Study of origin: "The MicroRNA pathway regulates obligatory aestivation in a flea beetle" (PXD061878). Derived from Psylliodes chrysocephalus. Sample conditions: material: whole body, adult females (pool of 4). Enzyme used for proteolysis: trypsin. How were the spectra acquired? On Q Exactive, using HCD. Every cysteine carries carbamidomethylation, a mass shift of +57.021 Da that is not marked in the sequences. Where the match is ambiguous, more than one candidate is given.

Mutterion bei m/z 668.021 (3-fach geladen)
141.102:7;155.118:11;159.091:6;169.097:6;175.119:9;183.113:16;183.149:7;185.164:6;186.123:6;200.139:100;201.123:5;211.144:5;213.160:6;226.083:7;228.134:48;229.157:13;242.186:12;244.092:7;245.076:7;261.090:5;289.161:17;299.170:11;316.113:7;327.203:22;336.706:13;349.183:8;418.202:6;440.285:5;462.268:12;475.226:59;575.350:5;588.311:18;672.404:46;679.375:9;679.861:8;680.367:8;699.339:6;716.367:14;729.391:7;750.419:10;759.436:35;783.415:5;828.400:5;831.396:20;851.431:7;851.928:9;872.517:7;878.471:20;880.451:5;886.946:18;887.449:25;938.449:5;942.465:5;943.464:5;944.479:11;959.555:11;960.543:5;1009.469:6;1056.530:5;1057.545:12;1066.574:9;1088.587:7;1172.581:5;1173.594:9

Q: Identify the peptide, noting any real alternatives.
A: NLVLVDEMESLSPILSSR (99%)

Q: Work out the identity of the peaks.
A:
y1: 175.119
y3: 349.183
y4: 462.268
y5: 575.350
y6: 672.404
y6 2+: 336.706
y7: 759.436
y8: 872.517
y9: 959.555
y10: 1088.587
b2: 228.134
b3: 327.203
b4: 440.285
a2: 200.139
internal SL-H2O: 183.113
internal PI-CO: 183.149
internal LV-CO: 185.164
internal SL: 201.123
internal PI: 211.144
internal LV: 213.160
internal DE: 245.076
internal EM: 261.090

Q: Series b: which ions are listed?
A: b2, b3 and b4.

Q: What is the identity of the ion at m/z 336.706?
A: Ion y6 2+ is the peak at m/z 336.706: the last 6 residues (PILSSR), charge 2+.

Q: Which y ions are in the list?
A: y1, y3, y4, y5, y6, y7, y8, y9 and y10.

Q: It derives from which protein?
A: Splicing factor 3B subunit 3 (PSYICH_LOCUS9846, A0A9P0GC84), residues 394 to 411.